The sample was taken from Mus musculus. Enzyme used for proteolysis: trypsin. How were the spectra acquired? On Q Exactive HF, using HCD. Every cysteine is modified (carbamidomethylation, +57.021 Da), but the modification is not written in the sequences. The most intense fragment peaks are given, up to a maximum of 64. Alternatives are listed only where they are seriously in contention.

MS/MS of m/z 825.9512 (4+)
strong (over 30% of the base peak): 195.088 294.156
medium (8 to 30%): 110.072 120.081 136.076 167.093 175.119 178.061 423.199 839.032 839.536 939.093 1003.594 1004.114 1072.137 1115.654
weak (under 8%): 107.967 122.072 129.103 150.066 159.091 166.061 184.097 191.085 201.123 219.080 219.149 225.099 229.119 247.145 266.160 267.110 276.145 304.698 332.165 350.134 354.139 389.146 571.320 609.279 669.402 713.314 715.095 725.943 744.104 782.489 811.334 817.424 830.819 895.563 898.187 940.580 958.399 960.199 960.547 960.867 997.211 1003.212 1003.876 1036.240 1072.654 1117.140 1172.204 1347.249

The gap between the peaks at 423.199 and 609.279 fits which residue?
Peak-to-peak difference 186.080; matches tryptophan (W), residue mass 186.079.

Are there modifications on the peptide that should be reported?
No, nothing to report.

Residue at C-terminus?
R = arginine.

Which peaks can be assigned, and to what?
175.12 y1; 669.40 y11²⁺; 725.94 y12²⁺; 782.49 y13²⁺; 839.03 y14²⁺; 895.56 y15²⁺; 939.09 y16²⁺; 1003.59 y17²⁺; 1072.14 y18²⁺; 715.10 y18³⁺; 1115.65 y19²⁺; 744.10 y19³⁺; 1172.20 y20²⁺; 830.82 y21³⁺; 898.19 y23³⁺; 960.20 y24³⁺; 1003.21 y25³⁺; 1036.24 y26³⁺; 195.09 b2; 294.16 b3; 423.20 b4; 609.28 b5; 811.33 b7; 958.40 b8; 276.15 b3-H2O; 167.09 a2; 266.16 a3; 201.12 LS internal; 225.10 SH internal; 229.12 VE internal; 267.11 HE internal; 350.13 SDF internal; 354.14 SHE internal; 389.15 WSD internal; 110.07 H immonium; 120.08 F immonium; 159.09 W immonium; 839.54 y14²⁺+i

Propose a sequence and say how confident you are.
1) GHVEWSDFLSHESLLLLLQLRPQNSLLR 0.99

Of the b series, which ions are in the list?
b2, b3, b4, b5, b7 and b8.

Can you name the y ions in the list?
y1, y11, y12, y13, y14, y15, y16, y17, y18, y19, y20, y21, y23, y24, y25 and y26.

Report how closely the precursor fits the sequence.
theoretical_mz=825.9517; error=-0.7 ppm.